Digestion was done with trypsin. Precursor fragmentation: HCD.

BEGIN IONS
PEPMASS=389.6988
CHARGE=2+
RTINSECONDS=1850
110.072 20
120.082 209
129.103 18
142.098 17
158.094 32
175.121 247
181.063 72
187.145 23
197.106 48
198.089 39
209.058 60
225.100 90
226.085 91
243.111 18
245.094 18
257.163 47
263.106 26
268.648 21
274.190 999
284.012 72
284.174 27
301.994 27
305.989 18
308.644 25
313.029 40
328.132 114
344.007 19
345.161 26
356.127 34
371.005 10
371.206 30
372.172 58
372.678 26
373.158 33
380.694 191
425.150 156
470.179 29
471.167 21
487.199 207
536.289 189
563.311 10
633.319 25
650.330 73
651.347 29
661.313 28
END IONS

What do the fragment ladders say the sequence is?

A precursor at m/z 389.6988 with charge 2+ means a neutral mass of 777.383 Da.

y ions: C-terminus first, starting mass water plus a proton (19.018):
y1 175.121: +156.103 = R
y2 274.190: +99.069 = V
y4 536.289: +262.099 = tentatively D + F, or M + M, order unknown
y5 650.330: +114.041 = N
Step from the final y ion to the whole peptide (MH+): 128.06 = Q

What the steps support is QN(262.099 Da)VR; they leave the rest open.

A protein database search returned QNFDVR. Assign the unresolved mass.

262.099 Da is FD, whose residues add up to 262.095.
Its calculated mass is 777.377 Da, and the precursor gives 777.383.

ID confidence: 0.90
Annotated peaks: 120.08 F immonium | 158.09 y1-NH3 | 175.12 y1 | 225.10 b2-H2O | 226.09 b2-NH3 | 243.11 b2 | 257.16 y2-NH3 | 263.11 internal FD | 268.65 y4 2+ | 274.19 y2 | 371.21 y3-H2O | 372.17 b3-H2O | 373.16 b3-NH3 | 380.69 precursor-H2O 2+ | 487.20 b4-H2O | 536.29 y4 | 650.33 y5